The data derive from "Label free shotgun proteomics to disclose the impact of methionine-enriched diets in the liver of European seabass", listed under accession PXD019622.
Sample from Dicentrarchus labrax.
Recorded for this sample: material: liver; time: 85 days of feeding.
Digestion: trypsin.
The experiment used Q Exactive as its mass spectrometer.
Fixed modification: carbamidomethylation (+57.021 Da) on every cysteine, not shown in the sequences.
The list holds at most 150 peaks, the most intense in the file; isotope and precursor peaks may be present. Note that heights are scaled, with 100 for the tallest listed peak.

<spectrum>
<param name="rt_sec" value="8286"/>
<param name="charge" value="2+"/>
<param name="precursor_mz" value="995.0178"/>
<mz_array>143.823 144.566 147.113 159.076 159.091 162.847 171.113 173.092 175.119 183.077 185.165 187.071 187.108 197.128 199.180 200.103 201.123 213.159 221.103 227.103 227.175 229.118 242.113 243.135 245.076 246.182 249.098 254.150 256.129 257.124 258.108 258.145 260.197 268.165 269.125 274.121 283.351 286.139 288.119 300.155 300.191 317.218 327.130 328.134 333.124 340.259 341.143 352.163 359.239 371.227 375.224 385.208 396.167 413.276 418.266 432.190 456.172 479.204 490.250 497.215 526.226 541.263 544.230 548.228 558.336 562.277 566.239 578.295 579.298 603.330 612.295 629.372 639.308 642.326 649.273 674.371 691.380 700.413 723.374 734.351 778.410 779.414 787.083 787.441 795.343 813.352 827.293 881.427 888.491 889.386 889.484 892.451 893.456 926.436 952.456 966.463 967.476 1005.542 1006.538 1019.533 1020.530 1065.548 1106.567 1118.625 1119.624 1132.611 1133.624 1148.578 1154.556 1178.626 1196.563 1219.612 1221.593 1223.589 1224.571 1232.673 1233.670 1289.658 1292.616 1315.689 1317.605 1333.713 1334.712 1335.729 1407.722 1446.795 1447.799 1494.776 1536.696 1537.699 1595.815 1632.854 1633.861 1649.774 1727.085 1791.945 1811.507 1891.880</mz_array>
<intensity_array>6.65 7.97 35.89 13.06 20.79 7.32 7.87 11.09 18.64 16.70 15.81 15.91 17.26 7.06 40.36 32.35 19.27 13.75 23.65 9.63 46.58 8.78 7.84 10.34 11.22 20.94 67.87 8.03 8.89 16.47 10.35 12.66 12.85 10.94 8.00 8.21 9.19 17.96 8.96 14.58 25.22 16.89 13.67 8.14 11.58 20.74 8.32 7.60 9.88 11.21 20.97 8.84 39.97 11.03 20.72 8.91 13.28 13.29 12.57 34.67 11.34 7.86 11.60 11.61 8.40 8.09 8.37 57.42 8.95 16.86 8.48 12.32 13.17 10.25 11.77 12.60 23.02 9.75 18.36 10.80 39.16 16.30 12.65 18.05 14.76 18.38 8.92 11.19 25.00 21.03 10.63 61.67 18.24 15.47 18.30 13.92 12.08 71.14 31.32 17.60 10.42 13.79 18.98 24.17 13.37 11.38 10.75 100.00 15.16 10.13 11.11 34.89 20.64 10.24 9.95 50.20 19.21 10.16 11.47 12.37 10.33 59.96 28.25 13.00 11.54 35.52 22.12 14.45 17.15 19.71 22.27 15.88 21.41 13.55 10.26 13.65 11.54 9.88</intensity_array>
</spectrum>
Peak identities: 175.119 is y1 +R; 359.239 is y3 +AL; 558.336 is y5 +QA; 629.372 is y6 +A; 700.413 is y7 +A; 787.441 is y8 +S; 888.491 is y9 +T; 1019.533 is y10 +M; 1106.567 is y11 +S; 1221.593 is y12 +D; 1292.616 is y13 +A; 1536.696 is y15 +DE; 1649.774 is y16 +L; 227.175 is b2 +II; 340.259 is b3 +I; 199.180 is a2; 1020.530 is y10 isotope; 1537.699 is y15 isotope
Suggested sequence: IIILDEADSMTSAAQAALR, 90%
Modifications: none
Mass error: -1.9 ppm
Matched intensity: 14%
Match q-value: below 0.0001
Precursor neutral mass: 1988.021 Da
Stretches of unproven order: D5-E6, Q15-A16, A17-L18